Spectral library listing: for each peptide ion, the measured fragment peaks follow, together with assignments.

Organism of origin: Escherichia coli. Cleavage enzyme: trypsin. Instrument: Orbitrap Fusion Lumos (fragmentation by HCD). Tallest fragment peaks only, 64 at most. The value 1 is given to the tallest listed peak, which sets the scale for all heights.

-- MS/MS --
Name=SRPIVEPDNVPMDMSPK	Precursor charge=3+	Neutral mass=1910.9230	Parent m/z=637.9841
805.361(1.000) = y7
1036.479(0.450)
554.295(0.429) = b10^2
403.184(0.420) = y7^2
1008.514(0.323) = b9
937.411(0.321)
682.390(0.319) = b6
763.343(0.302)
692.305(0.294)
605.273(0.271)
1107.582(0.194) = b10
242.187(0.165)
575.286(0.153)
876.427(0.145)
504.761(0.133) = b9^2
518.744(0.131)
615.780(0.129) = y11^2
826.430(0.125)
825.929(0.112)
831.905(0.109)
610.804(0.109)
632.304(0.104) = parent-NH3^3
831.403(0.097)
838.342(0.097)
221.129(0.094)
178.288(0.094)
745.337(0.093)
303.140(0.089)
662.004(0.084)
327.131(0.082) = int. PDN
894.471(0.081) = b8
631.969(0.077)
553.347(0.075) = b5
753.042(0.069)
654.321(0.059)
541.275(0.059)
1079.587(0.058) = a10
699.345(0.058)
540.297(0.056)
346.656(0.055)
469.210(0.054)
628.306(0.054)
708.308(0.050) = y6
1149.564(0.048)
438.717(0.047)
419.675(0.047)
249.124(0.041)
633.558(0.041)
699.698(0.041)
435.135(0.038)
157.134(0.037)
185.129(0.034)
669.373(0.033)
972.480(0.033)
1018.471(0.033) = y9
462.240(0.032) = y4
812.429(0.032)
577.267(0.032) = y5
373.172(0.032)
714.381(0.031)
990.502(0.028) = b9-H2O
810.444(0.028)
545.782(0.028) = b10-NH3^2
796.387(0.028)
Match confidence: 0.99

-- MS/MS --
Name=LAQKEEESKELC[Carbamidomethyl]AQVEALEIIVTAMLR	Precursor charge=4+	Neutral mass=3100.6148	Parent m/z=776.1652
690.399(1.000) = y6
1093.539(0.956) = b19^2
591.330(0.868) = y5
803.484(0.718) = y7
972.476(0.582) = b17^2
178.287(0.502)
1150.081(0.495) = b20^2
490.282(0.443) = y4
767.392(0.408) = b20^3 isotope
804.752(0.343) = b21^3
937.458(0.312) = b16^2 isotope
916.568(0.297) = y8
1029.018(0.295) = b18^2
889.468(0.264)
419.245(0.258) = y3
837.775(0.242) = b22^3
936.957(0.235) = b16^2
767.057(0.234) = b20^3
729.363(0.225) = b19^3
1045.611(0.206) = y9
648.653(0.201) = b17^3
871.457(0.190) = b23^3
822.901(0.162) = b14^2
686.348(0.137) = b18^3
872.437(0.129) = b15^2
1206.624(0.126) = b21^2
889.132(0.099)
624.973(0.092) = b16^3
288.204(0.089) = y2
175.119(0.082) = y1
771.911(0.081) = parent-NH3^4
178.292(0.072)
402.246(0.068) = y7^2
243.135(0.065) = int. EL
1085.034(0.059) = b19-NH3^2
963.470(0.056) = b17-H2O^2
458.788(0.056) = y8^2
865.455(0.054)
533.270(0.053)
227.176(0.050) = int. II
995.490(0.050)
314.172(0.046) = int. EAL
976.847(0.046)
915.446(0.045) = b8
345.703(0.044) = y6^2
1158.694(0.043) = y10
1141.076(0.041) = b20-H2O^2
1285.669(0.041) = b11
898.465(0.040)
1138.551(0.040)
758.870(0.040) = b13^2
766.883(0.038)
828.412(0.038) = b7
1018.538(0.038)
1084.536(0.038) = b19-H2O^2
1080.046(0.037)
1137.545(0.036)
548.937(0.035) = b14^3
498.250(0.034)
723.352(0.034) = b12^2
643.338(0.034) = b11^2
201.124(0.033) = int. VT
185.166(0.032)
320.125(0.030)
Match confidence: 0.99